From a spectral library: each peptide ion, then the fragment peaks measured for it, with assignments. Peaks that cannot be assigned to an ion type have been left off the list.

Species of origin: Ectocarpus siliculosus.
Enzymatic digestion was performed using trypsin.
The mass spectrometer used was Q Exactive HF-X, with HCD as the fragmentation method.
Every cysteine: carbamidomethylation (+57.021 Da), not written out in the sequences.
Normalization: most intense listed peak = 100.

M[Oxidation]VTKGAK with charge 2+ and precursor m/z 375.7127
72.082 23 imm. V
74.061 44 imm. T
84.082 48 imm. K-NH3
101.108 9 imm. K
129.103 94 y1-H2O
130.087 38 y1-NH3
147.113 100 y1
183.114 11 b2-CH4SO
201.124 28 y2-NH3
218.151 6 y2
219.117 45 a2
247.109 20 b2
275.172 23 y3
343.715 74 prec-CH4SO^2
358.209 21 internal TKGA
403.265 7 y4
504.316 39 y5
603.383 7 y6
Confidence: firm, 99%